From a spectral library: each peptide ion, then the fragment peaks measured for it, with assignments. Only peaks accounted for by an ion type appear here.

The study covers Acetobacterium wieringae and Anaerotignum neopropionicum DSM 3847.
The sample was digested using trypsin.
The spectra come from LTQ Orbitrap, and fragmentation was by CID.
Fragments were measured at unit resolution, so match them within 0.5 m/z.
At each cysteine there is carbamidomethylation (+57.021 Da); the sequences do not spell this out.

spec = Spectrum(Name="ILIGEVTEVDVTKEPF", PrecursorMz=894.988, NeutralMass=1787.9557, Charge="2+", peak_list={263.15: (9, "y2"), 520.24: (6, "y4"), 621.15: (3, "y5"), 708.45: (2, "b7-H2O"), 720.47: (2, "y6"), 725.48: (3, "y13²⁺"), 1263.55: (4, "y11"), 1397.73: (4, "b13"), 1526.44: (100, "b14"), 1527.25: (10, "b14 isotope")})
Certainty: 99%

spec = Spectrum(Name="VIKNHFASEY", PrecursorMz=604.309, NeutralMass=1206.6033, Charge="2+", peak_list={182.06: (6, "y1"), 185.08: (6, "a2"), 213.09: (11, "b2"), 311.18: (8, "y2"), 398.12: (17, "y3"), 455.46: (9, "b4"), 498.36: (66, "y8²⁺"), 513.99: (92, "b9²⁺"), 554.75: (15, "y9²⁺"), 592.47: (51, "b5"), 722.29: (8, "b6-NH3"), 739.39: (51, "b6"), 740.41: (9, "b6 isotope"), 753.27: (12, "y6"), 810.40: (77, "b7"), 811.51: (16, "b7 isotope"), 867.38: (24, "y7"), 868.27: (8, "y7 isotope"), 879.59: (6, "b8-H2O"), 897.60: (24, "b8"), 898.49: (6, "b8 isotope"), 977.36: (15, "y8-H2O"), 978.40: (10, "y8-H2O isotope"), 995.36: (100, "y8"), 996.34: (24, "y8 isotope"), 1008.69: (9, "b9-H2O"), 1026.43: (14, "b9")})
Certainty: 99%

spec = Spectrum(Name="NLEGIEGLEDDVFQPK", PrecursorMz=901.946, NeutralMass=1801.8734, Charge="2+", peak_list={354.25: (10, "y3-H2O"), 372.28: (14, "y3"), 509.28: (4, "b5-H2O"), 510.34: (11, "b5-NH3"), 848.27: (4, "y7"), 1070.52: (14, "b10"), 1147.50: (65, "y10"), 1185.36: (8, "b11"), 1266.49: (18, "b12-H2O"), 1276.54: (79, "y11"), 1277.45: (32, "y11 isotope"), 1389.48: (11, "y12"), 1429.64: (5, "y13-NH3"), 1559.39: (100, "b14"), 1560.22: (36, "b14 isotope")})
Certainty: 99%

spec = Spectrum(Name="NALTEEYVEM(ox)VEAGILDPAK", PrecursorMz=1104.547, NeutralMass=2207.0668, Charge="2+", peak_list={430.29: (20, "y4"), 543.34: (15, "y5"), 713.43: (42, "y7"), 784.40: (30, "y8"), 804.18: (15, "b7-NH3"), 902.43: (7, "b8-H2O"), 903.39: (7, "b8-NH3"), 913.32: (40, "y9"), 1012.60: (13, "y10"), 1159.57: (16, "y11"), 1178.37: (8, "b10-H2O"), 1179.17: (6, "b10-H2O isotope"), 1196.48: (11, "b10"), 1288.53: (27, "y12"), 1295.41: (51, "b11"), 1387.67: (31, "y13"), 1407.58: (8, "b12-NH3"), 1424.45: (32, "b12"), 1478.61: (19, "b13-NH3"), 1495.40: (47, "b13"), 1496.38: (17, "b13 isotope"), 1550.67: (21, "y14"), 1665.41: (100, "b15"), 1679.67: (14, "y15"), 1778.64: (80, "b16"), 1893.84: (34, "b17")})
Certainty: 99%